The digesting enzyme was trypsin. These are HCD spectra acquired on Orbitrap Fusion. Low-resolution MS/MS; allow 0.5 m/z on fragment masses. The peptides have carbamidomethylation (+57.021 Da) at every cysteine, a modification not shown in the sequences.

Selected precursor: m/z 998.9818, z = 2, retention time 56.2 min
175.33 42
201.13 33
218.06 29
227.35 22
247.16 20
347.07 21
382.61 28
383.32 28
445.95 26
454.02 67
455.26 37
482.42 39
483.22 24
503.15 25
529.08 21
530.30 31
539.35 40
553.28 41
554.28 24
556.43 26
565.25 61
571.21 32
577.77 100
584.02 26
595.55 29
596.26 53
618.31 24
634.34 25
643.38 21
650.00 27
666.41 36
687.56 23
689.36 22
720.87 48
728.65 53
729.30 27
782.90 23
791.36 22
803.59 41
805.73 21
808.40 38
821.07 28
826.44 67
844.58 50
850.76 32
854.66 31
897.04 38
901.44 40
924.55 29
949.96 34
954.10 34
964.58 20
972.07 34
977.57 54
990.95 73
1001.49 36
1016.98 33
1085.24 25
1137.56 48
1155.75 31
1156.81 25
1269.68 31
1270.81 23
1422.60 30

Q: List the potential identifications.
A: GCEVIGVEPGRDYATFAR
Estimated probability: 99%

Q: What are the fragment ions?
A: parent-NH3++ = 990.95 | y5 = 565.25 | y6 = 728.65 | b8 = 844.58 | y1 = 175.33 | b12 = 1269.68 | b2 = 218.06 | a7 = 687.56 | b12 isotope = 1270.81 | y9++ = 529.08 | b3 = 347.07

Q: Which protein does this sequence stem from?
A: Class I SAM-dependent methyltransferase (KEC54_08535, A0AAX3WLL0), residues 136 to 153; it is shared, with other genes numbering 1.